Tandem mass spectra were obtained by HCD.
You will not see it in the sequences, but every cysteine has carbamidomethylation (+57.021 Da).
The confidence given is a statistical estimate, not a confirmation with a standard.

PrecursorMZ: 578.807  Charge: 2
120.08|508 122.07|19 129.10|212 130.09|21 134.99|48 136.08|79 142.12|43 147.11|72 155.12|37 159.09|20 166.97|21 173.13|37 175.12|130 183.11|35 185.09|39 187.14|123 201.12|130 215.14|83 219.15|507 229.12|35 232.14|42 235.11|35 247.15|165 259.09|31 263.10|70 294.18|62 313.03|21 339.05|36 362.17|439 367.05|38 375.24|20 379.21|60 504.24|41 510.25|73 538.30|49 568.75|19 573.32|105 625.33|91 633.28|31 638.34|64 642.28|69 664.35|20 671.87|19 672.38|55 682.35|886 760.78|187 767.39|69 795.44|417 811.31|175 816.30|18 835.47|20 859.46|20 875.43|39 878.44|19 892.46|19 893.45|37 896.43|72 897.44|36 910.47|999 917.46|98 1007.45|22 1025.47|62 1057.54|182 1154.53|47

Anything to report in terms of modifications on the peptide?
No modification to report.

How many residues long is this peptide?
Residues: 10.

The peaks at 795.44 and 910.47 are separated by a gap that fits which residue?
A difference of 115.03 is observed; it matches aspartate (D), residue mass 115.03.

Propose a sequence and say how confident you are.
{"VFDIGSYTVR": "99%"}

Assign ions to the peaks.
y1+: 175.12
y3+: 375.24
y4+: 538.30
y5+: 625.33
y6+: 682.35
y7+: 795.44
y8+: 910.47
y9+: 1057.54
b2+: 247.15
b3+: 362.17
y6-H2O+: 664.35
y8-H2O+: 892.46
a2+: 219.15
int(TV-CO): 173.13
int(TV-H2O): 183.11
int(TV): 201.12
int(DI): 229.12
int(FD-CO): 235.11
int(FD): 263.10
immonium F: 120.08
immonium Y: 136.08

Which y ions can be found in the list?
y1, y3, y4, y5, y6, y7, y8 and y9.

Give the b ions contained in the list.
b2 and b3.

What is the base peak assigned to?
mz=910.47; ion=y8+; description=the last 8 residues (DIGSYTVR), charge 1+